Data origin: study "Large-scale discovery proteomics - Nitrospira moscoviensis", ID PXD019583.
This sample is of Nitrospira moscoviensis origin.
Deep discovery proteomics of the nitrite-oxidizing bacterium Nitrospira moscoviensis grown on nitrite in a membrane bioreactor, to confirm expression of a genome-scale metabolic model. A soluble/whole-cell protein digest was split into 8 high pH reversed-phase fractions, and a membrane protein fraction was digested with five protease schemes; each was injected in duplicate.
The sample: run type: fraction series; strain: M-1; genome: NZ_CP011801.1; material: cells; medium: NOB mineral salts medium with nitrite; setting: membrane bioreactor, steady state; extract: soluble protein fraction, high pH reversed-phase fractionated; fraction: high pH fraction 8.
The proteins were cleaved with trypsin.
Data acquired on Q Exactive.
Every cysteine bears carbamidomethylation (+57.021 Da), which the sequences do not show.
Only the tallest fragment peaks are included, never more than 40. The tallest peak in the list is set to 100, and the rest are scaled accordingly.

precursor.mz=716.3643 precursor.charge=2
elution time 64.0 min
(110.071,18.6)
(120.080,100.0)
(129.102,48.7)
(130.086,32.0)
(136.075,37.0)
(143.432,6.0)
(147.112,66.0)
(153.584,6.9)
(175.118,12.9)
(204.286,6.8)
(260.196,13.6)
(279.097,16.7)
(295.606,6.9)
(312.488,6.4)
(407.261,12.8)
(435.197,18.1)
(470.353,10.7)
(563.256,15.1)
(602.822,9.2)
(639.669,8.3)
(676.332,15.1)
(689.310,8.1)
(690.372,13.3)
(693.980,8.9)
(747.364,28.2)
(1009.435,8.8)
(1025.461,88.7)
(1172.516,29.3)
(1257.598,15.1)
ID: RYDQLAYDFIK
Assignment confidence: almost certain, 99%
Competing matches: none
Mods: none; Precursor mass error: -3.7 ppm; Bonds covered: 7 of 10; Measured neutral mass: 1430.714 Da; Residues whose order the peaks leave open: R1-D3, Y7-D8
Labelled peaks: {"120.08": "immonium F", "129.10": "y1-H2O", "130.09": "y1-NH3", "136.08": "immonium Y", "147.11": "y1", "260.20": "y2", "279.10": "int YD", "407.26": "y3", "435.20": "b3", "563.26": "b4", "676.33": "b5", "747.36": "b6", "1025.46": "b8", "1172.52": "b9", "1257.60": "y10-H2O"}